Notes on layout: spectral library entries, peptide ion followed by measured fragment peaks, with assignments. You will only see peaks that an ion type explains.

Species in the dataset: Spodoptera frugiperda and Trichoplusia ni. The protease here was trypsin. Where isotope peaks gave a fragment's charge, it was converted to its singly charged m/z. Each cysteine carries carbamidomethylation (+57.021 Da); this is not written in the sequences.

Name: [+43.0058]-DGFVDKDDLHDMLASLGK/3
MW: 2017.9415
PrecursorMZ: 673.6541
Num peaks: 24
120.081 100 Imm-F
129.102 45 y1-H2O
147.113 36 y1
159.040 11 b1
186.124 13 y2-H2O
201.124 19 internal SL
204.135 59 y2
216.062 18 b2
317.220 35 y3
363.130 11 b3
475.286 13 y5
486.253 19 y9²⁺
542.794 11 y10²⁺
588.371 15 y6
650.775 54 b11²⁺
657.832 14 y12²⁺
667.976 13 precursor-NH3³⁺
719.415 15 y7
721.873 15 y13²⁺
779.374 59 y14²⁺
828.916 51 y15²⁺
834.436 89 y8
935.381 34 b8
971.502 15 y9
Estimated probability: 85%

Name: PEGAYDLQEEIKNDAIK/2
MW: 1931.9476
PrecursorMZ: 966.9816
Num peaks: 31
136.075 13 Imm-Y
199.109 47 a2
227.103 50 b2
258.108 12 internal QE
260.199 12 y2
284.124 87 b3
327.166 20 a4
331.233 12 y3
355.162 100 b4
446.265 14 y4
490.230 43 a5
518.228 34 b5
520.243 13 internal YDLQ
542.293 20 y5-H2O
560.306 38 y5
633.250 90 b6
688.401 55 y6
801.491 21 y7
853.935 43 y15²⁺
874.385 14 b8
930.527 15 y8
958.454 17 precursor-NH3²⁺
1003.444 16 b9
1059.567 51 y9
1132.491 20 b10
1187.627 54 y10
1245.565 15 b11
1300.714 65 y11
1415.722 69 y12
1578.800 38 y13
1706.850 18 y15
Estimated probability: 99%

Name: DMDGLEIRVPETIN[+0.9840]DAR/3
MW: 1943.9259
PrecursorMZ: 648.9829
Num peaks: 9
219.080 38 a2
246.157 43 y2
361.185 18 y3
476.213 14 y4
916.436 15 y8
1284.694 26 y11
1413.735 51 y12
1583.841 68 y14
1698.864 100 y15
Estimated probability: 98%